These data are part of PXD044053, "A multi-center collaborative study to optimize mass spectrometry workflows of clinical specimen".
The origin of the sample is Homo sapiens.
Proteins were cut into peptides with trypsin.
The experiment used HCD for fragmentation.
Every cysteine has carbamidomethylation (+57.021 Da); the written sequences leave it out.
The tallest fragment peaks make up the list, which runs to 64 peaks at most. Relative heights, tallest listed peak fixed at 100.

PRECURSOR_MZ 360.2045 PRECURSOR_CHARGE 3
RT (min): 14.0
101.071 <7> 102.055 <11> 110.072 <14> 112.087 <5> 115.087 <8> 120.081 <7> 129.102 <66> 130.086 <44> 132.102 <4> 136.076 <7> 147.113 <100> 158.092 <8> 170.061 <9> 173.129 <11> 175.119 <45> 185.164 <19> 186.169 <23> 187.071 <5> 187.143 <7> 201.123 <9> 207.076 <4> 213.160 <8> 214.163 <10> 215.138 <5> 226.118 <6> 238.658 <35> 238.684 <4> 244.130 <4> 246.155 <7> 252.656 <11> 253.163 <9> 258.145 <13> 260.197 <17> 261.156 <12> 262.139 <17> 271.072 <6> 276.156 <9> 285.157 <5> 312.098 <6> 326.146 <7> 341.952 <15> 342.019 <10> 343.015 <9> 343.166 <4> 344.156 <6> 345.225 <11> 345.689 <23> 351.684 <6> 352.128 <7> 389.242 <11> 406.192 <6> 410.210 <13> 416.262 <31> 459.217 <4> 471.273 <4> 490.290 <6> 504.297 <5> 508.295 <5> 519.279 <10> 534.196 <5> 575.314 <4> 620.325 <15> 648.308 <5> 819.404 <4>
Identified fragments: y1 +K (147.113) | y2 +L (260.197) | y3 +E (389.242) | y5 +AD (575.314) | b4 (504.297) | b4(2+) (252.656) | b6(2+) +AD (345.689) | b7 +E (819.404) | b7(2+) (410.210) | y1-H2O (129.102) | y1-NH3 (130.086) | b2-NH3 (253.163) | b3-H2O(2+) (175.119) | imm. E (102.055) | imm. H (110.072) | imm. R-NH3 (112.087)
Proposed sequence: LRPHADELK - 0.95
Modifications: none
Mass error: -1.3 ppm
Bonds covered: 4 of 8
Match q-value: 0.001
Protein: Apolipoprotein A-IV (APOA4, P06727)
Residues: 179-187
Observed mass: 1077.592 Da
Specificity: one end was not made by the enzyme
Order not fixed by the main ion series: L1-H4, A5-D6